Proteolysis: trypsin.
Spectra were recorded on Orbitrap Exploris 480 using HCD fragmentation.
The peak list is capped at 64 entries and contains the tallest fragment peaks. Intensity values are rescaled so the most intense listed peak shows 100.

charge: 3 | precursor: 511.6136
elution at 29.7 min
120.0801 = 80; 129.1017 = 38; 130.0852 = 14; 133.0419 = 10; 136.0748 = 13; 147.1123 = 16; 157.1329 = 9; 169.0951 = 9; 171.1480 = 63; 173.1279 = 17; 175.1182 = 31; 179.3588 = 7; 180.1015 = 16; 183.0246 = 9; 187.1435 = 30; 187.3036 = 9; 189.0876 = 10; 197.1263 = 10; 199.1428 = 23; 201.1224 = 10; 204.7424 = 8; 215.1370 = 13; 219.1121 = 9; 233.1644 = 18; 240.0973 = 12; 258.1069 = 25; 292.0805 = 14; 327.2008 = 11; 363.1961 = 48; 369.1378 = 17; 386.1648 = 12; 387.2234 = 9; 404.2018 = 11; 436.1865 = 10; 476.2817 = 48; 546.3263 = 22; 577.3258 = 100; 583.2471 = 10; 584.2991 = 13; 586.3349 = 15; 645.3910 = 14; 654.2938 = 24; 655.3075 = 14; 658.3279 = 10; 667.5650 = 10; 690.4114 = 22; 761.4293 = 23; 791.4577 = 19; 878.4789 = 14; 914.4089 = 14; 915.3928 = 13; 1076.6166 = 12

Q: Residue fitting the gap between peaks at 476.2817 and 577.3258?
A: gap=101.0441; residue=threonine (T); residue mass=101.0477

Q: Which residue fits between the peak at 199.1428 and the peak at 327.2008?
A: The difference is 128.0580, which corresponds to glutamine (Q), residue mass 128.0586.

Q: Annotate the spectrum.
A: 175.1182 is y1, 363.1961 is y3, 476.2817 is y4, 577.3258 is y5, 690.4114 is y6, 791.4577 is y7, 878.4789 is y8, 199.1428 is b2, 327.2008 is b3, 584.2991 is b5, 387.2234 is y7-H2O 2+, 171.1480 is a2, 386.1648 is int. QEQ

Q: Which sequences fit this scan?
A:
#1 VVQEQASTLTLTSR, 99%

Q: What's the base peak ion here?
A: The peak at m/z 577.3258 comes from y5, that is, the last 5 residues (TLTSR), charge 1+.